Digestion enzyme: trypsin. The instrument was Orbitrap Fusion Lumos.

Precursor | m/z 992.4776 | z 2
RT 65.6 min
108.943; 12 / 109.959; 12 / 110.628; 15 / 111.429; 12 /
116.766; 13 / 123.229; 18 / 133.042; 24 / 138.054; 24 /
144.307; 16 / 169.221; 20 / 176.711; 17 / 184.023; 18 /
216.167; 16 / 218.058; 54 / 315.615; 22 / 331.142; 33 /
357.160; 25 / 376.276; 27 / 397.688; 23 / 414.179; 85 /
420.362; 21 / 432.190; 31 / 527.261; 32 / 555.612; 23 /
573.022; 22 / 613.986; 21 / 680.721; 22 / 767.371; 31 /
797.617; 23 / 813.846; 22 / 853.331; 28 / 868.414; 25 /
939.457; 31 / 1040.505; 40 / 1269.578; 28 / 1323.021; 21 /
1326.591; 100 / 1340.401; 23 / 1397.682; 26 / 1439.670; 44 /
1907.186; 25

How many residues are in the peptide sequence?
It contains 17 residues.

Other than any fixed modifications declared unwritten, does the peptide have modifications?
Yes, this peptide carries carbamidomethylation on C2, carbamidomethylation on C14, carbamidomethylation on C15 and a TMT 6/10/11-plex tag on K17.

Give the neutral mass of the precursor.
That works out to 1982.941 Da: (m/z − 1.00728) × 2.

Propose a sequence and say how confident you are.
GC[Carbamidomethyl]ITIIGGGDTATC[Carbamidomethyl]C[Carbamidomethyl]AK[TMT6plex]
Confidence: 99%

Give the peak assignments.
133.04 imm(C(cam)) | 218.06 b2 | 331.14 b3 | 376.28 y1 | 414.18 b4-H2O | 432.19 b4 | 527.26 b5-H2O | 767.37 y4 | 868.41 y5 | 939.46 y6 | 1040.51 y7 | 1269.58 y10 | 1326.59 y11 | 1439.67 y12

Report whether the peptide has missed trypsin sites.
There are none.

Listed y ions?
y1, y4, y5, y6, y7, y10, y11 and y12.

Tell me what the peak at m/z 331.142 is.
m/z 331.142 = b3; the first 3 residues (GCI), charge 1+.